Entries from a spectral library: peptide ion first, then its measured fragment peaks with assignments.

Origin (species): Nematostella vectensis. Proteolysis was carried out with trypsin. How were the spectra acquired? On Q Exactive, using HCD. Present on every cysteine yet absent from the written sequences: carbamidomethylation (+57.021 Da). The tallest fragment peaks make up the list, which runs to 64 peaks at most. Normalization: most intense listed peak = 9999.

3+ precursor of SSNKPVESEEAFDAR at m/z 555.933
246.157,9999 (y2)
579.290,5878 (y5)
129.103,4533
708.333,4416 (y6)
508.253,3955 (y4)
120.081,3344 (Imm-F)
361.184,2988 (y3)
147.077,2320 (a2)
179.049,2116
175.120,1957 (y1)
217.082,1937 (ES internal)
294.077,1578
742.375,1521 (b7)
175.072,1312 (b2)
924.407,1239 (y8)
226.119,1233
136.076,1178
189.087,1164 (ES-CO internal)
199.072,990 (ES-H2O internal)
837.373,926 (y7)
169.134,898 (PV-CO internal)
290.147,873 (y5²⁺)
129.066,859
690.324,853 (y6-H2O)
958.452,831 (b9)
197.129,816 (PV internal)
326.174,810 (PVE internal)
173.129,782
346.126,777 (ESE internal)
724.312,767
613.332,756 (b6)
1249.575,718 (y11)
710.319,712
829.408,701 (b8)
133.043,685
413.253,683
158.093,637 (y1-NH3)
186.088,621
169.061,612
811.398,605 (b8-H2O)
328.115,594 (ESE-H2O internal)
263.103,588 (FD internal)
293.172,583
417.210,573 (b4)
243.146,542 (NK internal)
191.119,539
241.082,539 (EE-H2O internal)
130.050,486
254.629,471 (y4²⁺)
201.124,460
251.151,289
502.265,282
568.314,281
147.113,276
259.093,276 (EE internal)
171.077,273
474.244,271
775.361,268
156.078,259
209.092,253
704.313,251
774.351,250
542.302,246
470.727,244 (b9-H2O²⁺)
Reliability: 0.99

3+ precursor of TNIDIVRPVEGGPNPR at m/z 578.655
703.384,9999 (y13²⁺)
216.099,9252 (b2)
759.925,6762 (y14²⁺)
645.870,6244 (y12²⁺)
302.151,5869
223.108,5400
589.328,4223 (y11²⁺)
136.076,3889
129.103,3879
570.296,3532
215.140,3379
422.713,2983
844.464,2524
687.381,2328
187.145,2323
129.066,2239
907.435,2239
836.418,2236
120.081,2190
873.448,2146
922.474,2082 (y9)
427.185,2057 (b4-NH3)
197.129,1976
251.103,1771
760.903,1694
284.163,1575
539.794,1527 (y10²⁺)
837.403,1394
199.072,1349 (b2-NH3)
285.157,1288
459.268,1272
597.308,1262 (y6)
1074.485,1255
171.077,1252
244.166,1246
761.367,1245
756.335,1221
334.177,1221
242.151,1217
229.119,1207
228.135,1193
572.355,1189
845.485,1181
758.420,1178
255.146,1173 (y2-NH3)
650.829,1156
142.123,1095
175.120,1092 (y1)
201.124,1079
200.140,1059
147.113,1050
811.392,1041
169.134,1038
726.354,1019 (y7)
322.141,1017
827.418,976
855.403,975
561.304,951
240.135,948
268.130,939
188.104,931 (a2)
383.157,926
619.281,926
221.092,915
Reliability: 0.99

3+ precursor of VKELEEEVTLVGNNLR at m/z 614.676
573.312,9999 (y5)
672.381,6083 (y6)
129.103,2445
785.465,1737 (y7)
886.515,1339 (y8)
857.428,1337 (b7)
187.145,1302 (TL-CO internal)
1039.536,1255 (b9-H2O)
516.292,1215 (y4)
215.140,1205 (TL internal)
1057.547,1196 (b9)
175.120,1114 (y1)
136.076,1105
312.173,1047
956.496,973 (b8)
185.165,921 (LV-CO internal)
337.162,920
572.322,796
771.404,668
251.103,644
238.094,636
279.135,635
411.239,629
336.694,613 (y6²⁺)
201.125,600 (VT internal)
320.135,574
556.291,531 (y5-NH3)
1170.636,519 (b10)
597.312,511
520.273,503 (b9-H2O²⁺)
214.155,495
483.189,485
529.277,472 (b9²⁺)
228.170,466 (b2)
197.129,462 (TL-H2O internal)
223.109,448
259.094,442 (EE internal)
288.204,421 (y2)
278.115,421
985.536,420
292.142,395
598.300,379
599.342,377 (b5)
728.384,377 (b6)
181.073,376
213.160,371 (LV internal)
571.341,370
157.134,363
303.167,359
200.140,347
1152.613,345 (b10-H2O)
171.092,341
294.151,333
541.348,331
133.061,327
655.354,327 (y6-NH3)
171.114,325
263.140,323
183.113,321 (VT-H2O internal)
173.129,308 (VT-CO internal)
309.168,306
467.208,306
243.134,303 (EL internal)
656.371,299
Reliability: 0.98